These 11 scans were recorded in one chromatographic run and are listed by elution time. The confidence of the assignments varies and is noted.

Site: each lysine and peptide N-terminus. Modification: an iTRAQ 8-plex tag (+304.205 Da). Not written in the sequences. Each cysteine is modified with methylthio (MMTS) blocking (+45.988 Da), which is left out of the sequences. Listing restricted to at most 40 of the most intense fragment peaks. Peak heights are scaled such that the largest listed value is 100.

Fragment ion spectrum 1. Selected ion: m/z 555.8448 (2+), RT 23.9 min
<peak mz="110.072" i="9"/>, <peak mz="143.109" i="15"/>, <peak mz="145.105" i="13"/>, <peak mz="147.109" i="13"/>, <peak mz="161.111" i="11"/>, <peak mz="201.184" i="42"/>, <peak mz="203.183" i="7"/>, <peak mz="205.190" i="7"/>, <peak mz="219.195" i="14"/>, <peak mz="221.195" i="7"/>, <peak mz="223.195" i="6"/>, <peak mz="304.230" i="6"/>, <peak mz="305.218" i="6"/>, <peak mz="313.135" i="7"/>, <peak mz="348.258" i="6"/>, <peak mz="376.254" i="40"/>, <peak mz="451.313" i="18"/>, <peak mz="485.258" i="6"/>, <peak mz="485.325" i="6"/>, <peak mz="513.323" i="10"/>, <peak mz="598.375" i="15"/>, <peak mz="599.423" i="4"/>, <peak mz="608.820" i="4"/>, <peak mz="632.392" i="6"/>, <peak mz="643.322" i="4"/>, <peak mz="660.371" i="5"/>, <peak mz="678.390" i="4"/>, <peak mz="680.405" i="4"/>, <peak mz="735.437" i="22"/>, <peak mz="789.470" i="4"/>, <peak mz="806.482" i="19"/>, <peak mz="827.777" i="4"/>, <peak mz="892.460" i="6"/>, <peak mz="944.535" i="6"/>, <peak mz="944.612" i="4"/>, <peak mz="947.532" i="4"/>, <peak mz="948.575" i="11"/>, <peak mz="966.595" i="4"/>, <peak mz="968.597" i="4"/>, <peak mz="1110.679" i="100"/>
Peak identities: 735.437 is y6, 376.254 is b1 +A, 348.258 is a1, 1110.679 is p, 110.072 is imm. H
Match: ARGIPHR
Certainty: 0.60

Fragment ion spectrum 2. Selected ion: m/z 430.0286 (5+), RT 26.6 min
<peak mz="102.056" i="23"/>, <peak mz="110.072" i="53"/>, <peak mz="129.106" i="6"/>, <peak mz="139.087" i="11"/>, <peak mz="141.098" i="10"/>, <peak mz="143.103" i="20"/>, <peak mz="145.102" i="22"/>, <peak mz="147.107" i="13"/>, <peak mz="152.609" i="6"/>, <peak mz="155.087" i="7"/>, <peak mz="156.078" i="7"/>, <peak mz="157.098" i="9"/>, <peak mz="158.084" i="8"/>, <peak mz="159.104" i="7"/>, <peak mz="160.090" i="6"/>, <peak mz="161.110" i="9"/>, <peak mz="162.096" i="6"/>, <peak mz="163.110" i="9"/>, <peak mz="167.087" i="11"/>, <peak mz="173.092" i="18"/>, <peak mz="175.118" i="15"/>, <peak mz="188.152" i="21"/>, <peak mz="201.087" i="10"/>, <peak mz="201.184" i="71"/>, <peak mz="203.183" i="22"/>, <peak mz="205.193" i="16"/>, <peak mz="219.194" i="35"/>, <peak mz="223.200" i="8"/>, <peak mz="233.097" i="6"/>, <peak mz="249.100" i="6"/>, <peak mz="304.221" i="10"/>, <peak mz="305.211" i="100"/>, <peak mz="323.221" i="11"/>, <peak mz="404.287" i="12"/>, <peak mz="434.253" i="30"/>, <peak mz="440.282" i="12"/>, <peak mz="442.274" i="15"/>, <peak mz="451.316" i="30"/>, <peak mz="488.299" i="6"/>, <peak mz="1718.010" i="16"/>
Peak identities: 451.316 is y1 +K, 434.253 is b1 +E, 102.056 is imm. E, 110.072 is imm. H, 305.211 is cleaved tag
Match: EAEMEEHREHIK
Certainty: 0.60

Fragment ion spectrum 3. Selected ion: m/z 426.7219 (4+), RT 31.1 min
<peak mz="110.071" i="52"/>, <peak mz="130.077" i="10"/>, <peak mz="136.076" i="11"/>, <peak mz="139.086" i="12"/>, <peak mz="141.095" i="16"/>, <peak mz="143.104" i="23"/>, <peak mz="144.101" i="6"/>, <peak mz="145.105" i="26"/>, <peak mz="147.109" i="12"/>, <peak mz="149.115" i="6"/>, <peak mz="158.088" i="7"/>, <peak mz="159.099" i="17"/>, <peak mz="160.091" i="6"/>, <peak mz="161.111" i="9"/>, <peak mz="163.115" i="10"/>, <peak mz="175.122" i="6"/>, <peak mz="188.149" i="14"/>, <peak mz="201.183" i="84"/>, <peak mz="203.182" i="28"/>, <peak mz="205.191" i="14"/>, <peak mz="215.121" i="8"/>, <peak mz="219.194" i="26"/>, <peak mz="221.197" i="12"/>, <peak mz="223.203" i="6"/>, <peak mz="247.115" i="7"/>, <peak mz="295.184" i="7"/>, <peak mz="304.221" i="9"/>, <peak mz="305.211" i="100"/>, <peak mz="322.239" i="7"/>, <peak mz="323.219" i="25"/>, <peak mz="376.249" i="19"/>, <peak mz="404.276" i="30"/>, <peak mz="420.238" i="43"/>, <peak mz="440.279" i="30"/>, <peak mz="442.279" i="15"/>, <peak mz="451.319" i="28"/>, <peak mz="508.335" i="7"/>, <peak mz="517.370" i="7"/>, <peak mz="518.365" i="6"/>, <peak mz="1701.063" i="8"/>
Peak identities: 451.319 is y1 +K, 508.335 is y2 +G, 420.238 is b1 +D, 305.211 is cleaved tag
Match: DLDQCRDGK
Certainty: 0.90
Molecular formula: C55[13C]14H118N20[15N]2O23S2; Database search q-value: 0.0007; Protein match: Protein S100-A10 (S100A10, P60903)

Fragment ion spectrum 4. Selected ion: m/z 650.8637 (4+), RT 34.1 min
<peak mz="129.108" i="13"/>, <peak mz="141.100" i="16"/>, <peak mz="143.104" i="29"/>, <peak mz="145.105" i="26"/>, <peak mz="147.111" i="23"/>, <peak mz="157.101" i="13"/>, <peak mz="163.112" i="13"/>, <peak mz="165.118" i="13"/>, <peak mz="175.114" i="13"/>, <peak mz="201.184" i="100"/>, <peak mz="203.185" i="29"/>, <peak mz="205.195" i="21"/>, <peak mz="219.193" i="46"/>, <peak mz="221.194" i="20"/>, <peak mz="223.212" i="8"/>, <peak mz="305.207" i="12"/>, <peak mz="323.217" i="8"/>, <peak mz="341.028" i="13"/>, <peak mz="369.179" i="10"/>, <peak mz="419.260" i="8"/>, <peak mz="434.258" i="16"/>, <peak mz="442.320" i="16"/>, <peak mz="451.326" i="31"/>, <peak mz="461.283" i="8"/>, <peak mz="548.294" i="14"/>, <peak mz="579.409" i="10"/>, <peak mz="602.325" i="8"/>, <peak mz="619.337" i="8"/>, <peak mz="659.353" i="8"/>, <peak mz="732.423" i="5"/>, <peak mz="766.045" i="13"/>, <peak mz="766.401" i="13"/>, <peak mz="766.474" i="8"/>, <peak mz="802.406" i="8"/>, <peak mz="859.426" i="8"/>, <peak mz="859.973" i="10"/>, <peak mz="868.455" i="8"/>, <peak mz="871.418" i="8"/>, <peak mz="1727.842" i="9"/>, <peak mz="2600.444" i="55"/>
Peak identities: 451.326 is y1 +K, 442.320 is y2++ +K, 434.258 is b1 +E, 548.294 is b2 +N, 619.337 is b3 +A, 732.423 is b4 +I, 602.325 is b8++, 766.401 is b11++ +QAE, 859.426 is b13++ +AD
Match: ENAIDRAEQAEADKK
Certainty: 0.65
Runners-up: ENALDRAEQAEADKK (confidence 0.35)
Leucine and isoleucine cannot be told apart here.

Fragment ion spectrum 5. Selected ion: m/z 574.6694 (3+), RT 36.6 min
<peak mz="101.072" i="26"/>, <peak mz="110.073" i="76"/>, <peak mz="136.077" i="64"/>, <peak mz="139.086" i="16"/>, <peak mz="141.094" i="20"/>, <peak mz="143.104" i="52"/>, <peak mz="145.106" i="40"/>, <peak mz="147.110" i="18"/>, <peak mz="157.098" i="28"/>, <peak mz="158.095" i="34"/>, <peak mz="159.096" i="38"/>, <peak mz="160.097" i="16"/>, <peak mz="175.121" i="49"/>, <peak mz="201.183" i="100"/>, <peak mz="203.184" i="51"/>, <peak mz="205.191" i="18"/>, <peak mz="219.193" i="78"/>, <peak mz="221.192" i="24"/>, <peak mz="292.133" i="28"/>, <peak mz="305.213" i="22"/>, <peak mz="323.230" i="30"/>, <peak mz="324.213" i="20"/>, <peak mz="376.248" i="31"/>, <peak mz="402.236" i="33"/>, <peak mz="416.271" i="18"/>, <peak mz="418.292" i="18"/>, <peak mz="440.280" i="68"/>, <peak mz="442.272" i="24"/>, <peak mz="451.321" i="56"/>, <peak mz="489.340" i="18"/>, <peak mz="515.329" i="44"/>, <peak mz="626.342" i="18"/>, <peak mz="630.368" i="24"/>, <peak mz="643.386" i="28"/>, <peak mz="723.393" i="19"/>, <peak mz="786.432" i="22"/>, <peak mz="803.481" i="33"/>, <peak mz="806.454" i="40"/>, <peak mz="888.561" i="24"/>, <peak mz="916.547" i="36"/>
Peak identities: 175.121 is y1 +R, 515.329 is y4 +VQL, 643.386 is y5 +Q, 806.454 is y6 +Y, 402.236 is b5++, 916.547 is b6 +I, 158.095 is y1-NH3, 786.432 is b5-NH3, 888.561 is a6, 136.077 is imm. Y, 305.213 is cleaved tag
Match: RGEVGIYQVQLR
Certainty: 0.90
Molecular formula: C69[13C]7H128N23[15N]O21; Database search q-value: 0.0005; Protein match: Integrin beta-4 (ITGB4, P16144)

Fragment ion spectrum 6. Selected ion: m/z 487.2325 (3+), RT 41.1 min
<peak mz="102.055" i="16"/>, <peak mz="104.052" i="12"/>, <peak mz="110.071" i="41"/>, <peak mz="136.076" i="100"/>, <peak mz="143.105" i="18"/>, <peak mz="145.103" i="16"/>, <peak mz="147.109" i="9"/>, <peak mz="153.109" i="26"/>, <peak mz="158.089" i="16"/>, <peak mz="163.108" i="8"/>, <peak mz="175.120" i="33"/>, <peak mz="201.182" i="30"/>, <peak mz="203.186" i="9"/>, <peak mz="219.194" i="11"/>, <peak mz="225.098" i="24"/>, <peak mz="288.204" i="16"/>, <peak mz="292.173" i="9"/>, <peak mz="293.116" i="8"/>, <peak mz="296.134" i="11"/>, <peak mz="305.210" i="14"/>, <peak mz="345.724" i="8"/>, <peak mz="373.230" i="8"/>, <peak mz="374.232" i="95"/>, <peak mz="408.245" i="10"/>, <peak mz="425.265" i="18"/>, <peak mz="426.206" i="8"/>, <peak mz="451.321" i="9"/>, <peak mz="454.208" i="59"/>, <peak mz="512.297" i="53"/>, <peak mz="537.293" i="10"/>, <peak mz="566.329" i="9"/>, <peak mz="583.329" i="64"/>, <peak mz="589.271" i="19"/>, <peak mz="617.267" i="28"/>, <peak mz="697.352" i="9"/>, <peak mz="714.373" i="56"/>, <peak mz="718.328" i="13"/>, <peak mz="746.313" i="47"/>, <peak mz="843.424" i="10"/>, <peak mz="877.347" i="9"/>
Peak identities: 175.120 is y1 +R, 288.204 is y2 +L, 425.265 is y3 +H, 512.297 is y4 +S, 583.329 is y5 +A, 292.173 is y5++, 714.373 is y6 +M, 843.424 is y7 +E, 454.208 is b1 +C, 617.267 is b2 +Y, 746.313 is b3 +E, 877.347 is b4 +M, 158.089 is y1-NH3, 697.352 is y6-NH3, 589.271 is a2, 718.328 is a3, 225.098 is internal SH, 293.116 is internal YE, 296.134 is internal ASH, 102.055 is imm. E, 104.052 is imm. M, 110.071 is imm. H, 136.076 is imm. Y
Match: CYEMASHLR
Certainty: 0.99
Molecular formula: C54[13C]7H98N17[15N]O17S3; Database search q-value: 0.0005; Protein match: Profilin-1 (PFN1, P07737)

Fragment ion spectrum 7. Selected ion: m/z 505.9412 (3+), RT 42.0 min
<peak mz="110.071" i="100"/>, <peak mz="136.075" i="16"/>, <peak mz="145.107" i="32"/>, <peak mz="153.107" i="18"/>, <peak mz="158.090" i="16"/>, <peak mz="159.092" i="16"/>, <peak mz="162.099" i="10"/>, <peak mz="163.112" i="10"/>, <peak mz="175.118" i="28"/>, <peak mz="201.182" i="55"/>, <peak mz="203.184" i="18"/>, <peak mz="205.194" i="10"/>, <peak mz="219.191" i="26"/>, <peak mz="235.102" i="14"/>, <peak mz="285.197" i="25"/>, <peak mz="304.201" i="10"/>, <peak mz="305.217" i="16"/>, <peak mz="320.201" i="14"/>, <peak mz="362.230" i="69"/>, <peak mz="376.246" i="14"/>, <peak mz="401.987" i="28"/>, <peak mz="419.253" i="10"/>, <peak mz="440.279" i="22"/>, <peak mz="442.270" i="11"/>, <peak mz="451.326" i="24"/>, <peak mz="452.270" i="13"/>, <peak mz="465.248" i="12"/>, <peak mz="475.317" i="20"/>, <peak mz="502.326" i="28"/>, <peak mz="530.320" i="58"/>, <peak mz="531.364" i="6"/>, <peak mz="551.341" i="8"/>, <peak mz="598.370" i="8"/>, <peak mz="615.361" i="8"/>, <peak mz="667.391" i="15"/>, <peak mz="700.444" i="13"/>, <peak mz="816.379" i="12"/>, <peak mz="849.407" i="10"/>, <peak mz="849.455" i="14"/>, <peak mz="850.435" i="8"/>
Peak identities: 175.118 is y1 +R, 700.444 is y6, 362.230 is b1 +G, 530.320 is b3 +PA, 667.391 is b4 +H, 816.379 is b5 +C, 158.090 is y1-NH3, 502.326 is a3, 110.071 is imm. H
Match: GPAHCLLLGER
Certainty: 0.98
Molecular formula: C58[13C]7H110N19[15N]O17S2; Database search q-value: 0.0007; Protein match: Nicotinate-nucleotide pyrophosphorylase [carboxylating] (QPRT, Q15274)

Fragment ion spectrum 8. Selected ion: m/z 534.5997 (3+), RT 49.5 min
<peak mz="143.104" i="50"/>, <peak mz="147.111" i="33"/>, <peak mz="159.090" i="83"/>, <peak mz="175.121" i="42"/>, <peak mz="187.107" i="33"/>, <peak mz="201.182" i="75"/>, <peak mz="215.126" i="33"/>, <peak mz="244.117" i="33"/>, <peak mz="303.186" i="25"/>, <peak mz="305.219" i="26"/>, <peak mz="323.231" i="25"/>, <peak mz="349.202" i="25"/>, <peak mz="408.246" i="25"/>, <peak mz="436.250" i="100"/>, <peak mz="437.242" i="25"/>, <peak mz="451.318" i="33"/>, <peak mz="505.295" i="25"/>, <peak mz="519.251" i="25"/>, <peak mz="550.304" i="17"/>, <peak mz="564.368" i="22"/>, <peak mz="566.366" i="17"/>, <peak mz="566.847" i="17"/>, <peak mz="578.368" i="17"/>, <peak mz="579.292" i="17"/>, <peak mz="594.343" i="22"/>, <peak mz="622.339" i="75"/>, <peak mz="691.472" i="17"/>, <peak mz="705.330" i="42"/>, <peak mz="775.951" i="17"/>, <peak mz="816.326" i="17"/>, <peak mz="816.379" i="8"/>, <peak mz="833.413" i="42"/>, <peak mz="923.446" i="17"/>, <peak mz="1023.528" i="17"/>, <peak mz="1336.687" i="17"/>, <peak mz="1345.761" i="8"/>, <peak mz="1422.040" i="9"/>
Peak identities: 175.121 is y1 +R, 519.251 is y4 +SEQ, 705.330 is y5 +W, 436.250 is b1 +M, 622.339 is b2 +W, 816.379 is y6-NH3, 594.343 is a2, 159.090 is imm. W
Match: MWFQWSEQR
Certainty: 0.99
Molecular formula: C67[13C]7H104N19[15N]O18S; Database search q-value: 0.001; Protein match: Surfeit locus protein 4 (SURF4, O15260)

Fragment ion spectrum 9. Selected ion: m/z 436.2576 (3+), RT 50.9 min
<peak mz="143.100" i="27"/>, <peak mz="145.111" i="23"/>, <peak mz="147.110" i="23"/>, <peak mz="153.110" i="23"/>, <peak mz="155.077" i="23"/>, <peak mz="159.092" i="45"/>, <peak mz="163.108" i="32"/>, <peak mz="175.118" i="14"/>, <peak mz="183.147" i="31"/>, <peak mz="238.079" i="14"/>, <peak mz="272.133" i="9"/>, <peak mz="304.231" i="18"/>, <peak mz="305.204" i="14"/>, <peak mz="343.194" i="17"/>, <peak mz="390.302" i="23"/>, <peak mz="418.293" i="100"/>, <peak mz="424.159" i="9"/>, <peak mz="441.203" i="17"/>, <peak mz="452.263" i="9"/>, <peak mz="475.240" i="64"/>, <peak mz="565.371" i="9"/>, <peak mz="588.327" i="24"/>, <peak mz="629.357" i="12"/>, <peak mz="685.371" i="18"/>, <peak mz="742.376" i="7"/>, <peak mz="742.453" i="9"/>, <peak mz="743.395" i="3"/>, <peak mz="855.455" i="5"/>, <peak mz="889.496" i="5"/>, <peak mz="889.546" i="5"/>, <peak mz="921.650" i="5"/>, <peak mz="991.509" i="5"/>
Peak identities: 175.118 is y1 +R, 475.240 is y3 +WN, 588.327 is y4 +I, 685.371 is y5 +P, 343.194 is y5++, 418.293 is b1 +I, 565.371 is b2 +F, 272.133 is y2-NH3, 390.302 is a1, 159.092 is imm. W
Match: IFGPIWNR
Certainty: 0.99
Molecular formula: C56[13C]7H95N16[15N]O13; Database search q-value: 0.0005; Protein match: Glucose-6-phosphate 1-dehydrogenase (G6PD, P11413)

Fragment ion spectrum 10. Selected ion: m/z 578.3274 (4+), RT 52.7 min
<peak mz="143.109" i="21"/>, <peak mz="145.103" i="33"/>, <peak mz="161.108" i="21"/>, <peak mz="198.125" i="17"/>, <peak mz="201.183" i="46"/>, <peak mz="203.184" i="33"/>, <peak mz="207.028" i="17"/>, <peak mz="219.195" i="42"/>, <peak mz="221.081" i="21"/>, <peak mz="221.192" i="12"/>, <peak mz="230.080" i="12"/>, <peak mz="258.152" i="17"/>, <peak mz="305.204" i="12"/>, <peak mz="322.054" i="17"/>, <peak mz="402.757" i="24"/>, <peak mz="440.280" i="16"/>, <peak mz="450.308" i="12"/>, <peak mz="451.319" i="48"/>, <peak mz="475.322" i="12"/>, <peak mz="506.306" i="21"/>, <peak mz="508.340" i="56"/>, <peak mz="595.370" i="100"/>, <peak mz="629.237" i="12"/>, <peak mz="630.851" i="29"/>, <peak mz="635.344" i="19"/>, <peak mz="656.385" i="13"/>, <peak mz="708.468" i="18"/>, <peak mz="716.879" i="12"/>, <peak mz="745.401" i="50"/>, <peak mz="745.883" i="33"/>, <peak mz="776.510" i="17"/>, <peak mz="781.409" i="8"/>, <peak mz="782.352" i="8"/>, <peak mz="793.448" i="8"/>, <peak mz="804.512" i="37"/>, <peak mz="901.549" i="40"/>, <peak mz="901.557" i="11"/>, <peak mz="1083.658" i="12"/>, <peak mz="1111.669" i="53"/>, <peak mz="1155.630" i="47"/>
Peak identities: 451.319 is y1 +K, 508.340 is y2 +G, 595.370 is y3 +S, 708.468 is y4 +L, 804.512 is b4, 402.757 is b4++, 901.557 is b5 +P, 630.851 is b8++ +PLC, 716.879 is b10++ +GD, 745.401 is y12-NH3++, 776.510 is a4, 322.054 is internal CGD
Match: RPVFPPLCGDGLLSGK
Certainty: 0.99
Molecular formula: C90[13C]14H172N26[15N]2O26S2; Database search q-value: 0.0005; Protein match: RNA-binding protein PNO1 (PNO1, Q9NRX1)

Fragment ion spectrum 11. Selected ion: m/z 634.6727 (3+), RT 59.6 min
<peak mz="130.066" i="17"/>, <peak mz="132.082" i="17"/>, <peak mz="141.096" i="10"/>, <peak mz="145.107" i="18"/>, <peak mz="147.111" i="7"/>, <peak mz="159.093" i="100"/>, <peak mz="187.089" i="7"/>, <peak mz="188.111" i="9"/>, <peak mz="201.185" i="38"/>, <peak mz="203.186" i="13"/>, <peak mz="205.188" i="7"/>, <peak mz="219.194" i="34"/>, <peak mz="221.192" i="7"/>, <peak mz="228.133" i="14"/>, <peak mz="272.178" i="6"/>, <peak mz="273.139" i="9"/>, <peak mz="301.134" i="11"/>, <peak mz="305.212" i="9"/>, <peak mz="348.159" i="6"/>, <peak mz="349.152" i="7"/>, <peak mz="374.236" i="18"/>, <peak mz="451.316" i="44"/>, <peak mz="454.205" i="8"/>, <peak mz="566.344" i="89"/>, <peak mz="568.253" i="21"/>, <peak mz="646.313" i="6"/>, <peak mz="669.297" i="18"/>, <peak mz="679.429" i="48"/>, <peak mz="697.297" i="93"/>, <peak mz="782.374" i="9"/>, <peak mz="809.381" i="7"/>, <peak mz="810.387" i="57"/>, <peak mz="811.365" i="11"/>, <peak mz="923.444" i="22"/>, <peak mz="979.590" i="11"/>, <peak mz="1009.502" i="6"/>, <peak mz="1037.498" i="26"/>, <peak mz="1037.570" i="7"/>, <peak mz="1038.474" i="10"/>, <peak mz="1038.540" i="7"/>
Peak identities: 451.316 is y1 +K, 566.344 is y2 +D, 679.429 is y3 +L, 454.205 is b1 +C, 568.253 is b2 +N, 697.297 is b3 +E, 810.387 is b4 +I, 1037.498 is b6 +IN, 669.297 is a3, 228.133 is internal IN, 159.093 is imm. W, 305.212 is cleaved tag
Match: CNEIINWLDK
Certainty: 0.99
Molecular formula: C70[13C]14H136N20[15N]2O23S2; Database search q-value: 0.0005; Protein match: Heat shock cognate 71 kDa protein (HSPA8, P11142)

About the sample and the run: Species: Homo sapiens. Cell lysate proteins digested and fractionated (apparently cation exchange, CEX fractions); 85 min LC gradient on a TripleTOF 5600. The sample: strain: Calu-3; material: cells. The digesting enzyme was trypsin. Acquired on TripleTOF 5600.